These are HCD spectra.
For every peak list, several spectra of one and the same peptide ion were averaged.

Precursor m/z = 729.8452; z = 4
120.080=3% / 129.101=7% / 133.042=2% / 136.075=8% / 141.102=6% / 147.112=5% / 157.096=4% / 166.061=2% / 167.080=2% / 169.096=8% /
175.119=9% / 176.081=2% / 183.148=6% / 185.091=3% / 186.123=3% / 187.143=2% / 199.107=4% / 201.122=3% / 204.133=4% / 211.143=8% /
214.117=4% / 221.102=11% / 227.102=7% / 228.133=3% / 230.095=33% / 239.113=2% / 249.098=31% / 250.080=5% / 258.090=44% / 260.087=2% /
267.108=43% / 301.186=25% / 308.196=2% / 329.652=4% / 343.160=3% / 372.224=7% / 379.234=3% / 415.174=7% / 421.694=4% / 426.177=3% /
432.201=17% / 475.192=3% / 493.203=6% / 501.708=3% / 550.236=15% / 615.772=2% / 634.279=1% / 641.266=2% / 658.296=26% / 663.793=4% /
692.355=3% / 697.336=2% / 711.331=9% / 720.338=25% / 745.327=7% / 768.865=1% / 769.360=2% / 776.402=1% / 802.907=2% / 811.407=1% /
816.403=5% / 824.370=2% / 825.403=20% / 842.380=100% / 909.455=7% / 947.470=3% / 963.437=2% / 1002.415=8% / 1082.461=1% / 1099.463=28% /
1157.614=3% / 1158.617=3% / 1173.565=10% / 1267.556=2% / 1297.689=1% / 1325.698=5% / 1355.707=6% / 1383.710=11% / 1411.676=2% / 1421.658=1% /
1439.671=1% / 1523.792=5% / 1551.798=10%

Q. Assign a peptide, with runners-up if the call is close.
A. EHPEPC(cam)PRPEPIPLPAPC(cam)PSPEPC(cam)R 0.99

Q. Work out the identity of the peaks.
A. y1 at 175.119; y3 at 432.201; y5 at 658.296; y5^2 at 329.652; y6 at 745.327; y7 at 842.380; y7^2 at 421.694; y8 at 1002.415; y8^2 at 501.708; y9 at 1099.463; y9^2 at 550.236; y11 at 1267.556; y11^2 at 634.279; b2 at 267.108; b4 at 493.203; b11^2 at 663.793; b12 at 1439.671; b12^2 at 720.338; b13^2 at 768.865; b14^2 at 825.403; b16^2 at 909.455; y3-NH3 at 415.174; y5-NH3 at 641.266; y7-H2O at 824.370; b2-H2O at 249.098; b4-H2O at 475.192; b12-H2O at 1421.658; b12-H2O^2 at 711.331; b14-H2O^2 at 816.403; a2 at 239.113; a12 at 1411.676; internal PA-CO at 141.102; internal PS-CO at 157.096; internal PS-H2O at 167.080; internal PA at 169.096; internal PI-CO at 183.148; internal PS at 185.091; internal PE-CO at 199.107; internal PI at 211.143; internal PE at 227.102; internal PC(cam)-CO at 230.095; internal PC(cam) at 258.090; internal PIP at 308.196; internal PLPA at 379.234; internal PAPC(cam) at 426.177; imm(C(cam)) at 133.042; b13^2 isotope at 769.360

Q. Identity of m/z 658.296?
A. That's y5 at m/z 658.296, in other words the last 5 residues (PEPCR), charge 1+.

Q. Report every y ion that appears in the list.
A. y1, y3, y5, y6, y7, y8, y9 and y11.

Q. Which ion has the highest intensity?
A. m/z 842.380 represents y7, namely the last 7 residues (PSPEPCR), charge 1+.

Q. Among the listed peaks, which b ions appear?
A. b2, b4, b11, b12, b13, b14 and b16.